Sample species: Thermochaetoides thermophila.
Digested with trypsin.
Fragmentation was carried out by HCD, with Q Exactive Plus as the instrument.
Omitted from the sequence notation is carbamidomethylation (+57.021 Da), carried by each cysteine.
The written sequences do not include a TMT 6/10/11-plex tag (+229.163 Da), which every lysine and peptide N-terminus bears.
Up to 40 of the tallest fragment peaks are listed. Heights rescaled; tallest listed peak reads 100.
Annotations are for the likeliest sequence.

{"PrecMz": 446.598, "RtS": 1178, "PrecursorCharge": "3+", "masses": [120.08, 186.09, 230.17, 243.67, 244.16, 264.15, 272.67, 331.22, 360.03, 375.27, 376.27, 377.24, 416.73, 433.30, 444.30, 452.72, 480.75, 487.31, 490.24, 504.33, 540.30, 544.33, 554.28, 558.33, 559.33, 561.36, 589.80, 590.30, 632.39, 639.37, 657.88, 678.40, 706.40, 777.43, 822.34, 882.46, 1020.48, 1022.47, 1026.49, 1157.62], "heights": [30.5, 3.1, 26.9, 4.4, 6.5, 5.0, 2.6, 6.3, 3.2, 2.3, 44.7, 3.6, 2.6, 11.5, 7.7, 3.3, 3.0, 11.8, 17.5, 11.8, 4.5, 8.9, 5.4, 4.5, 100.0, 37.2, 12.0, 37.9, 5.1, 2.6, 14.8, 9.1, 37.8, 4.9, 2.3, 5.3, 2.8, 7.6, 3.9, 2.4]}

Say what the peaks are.
y1 +K 376.27, y2 +Q 504.33, y3 +G 561.36, y4 +A 632.39, b1 +T 331.22, b2 +I 444.30, b3 +D 559.33, b4 +F 706.40, b5 +A 777.43, y2-NH3 487.31, y2-NH3^2+ 244.16, y3-NH3 544.33, y3-NH3^2+ 272.67, a4 678.40, internal GQ 186.09, imm. F 120.08, intact tag 230.17

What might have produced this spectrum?
TIDFAGQK (confident)

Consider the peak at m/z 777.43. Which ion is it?
That's b5 at m/z 777.43, in other words the first 5 residues (TIDFA), charge 1+.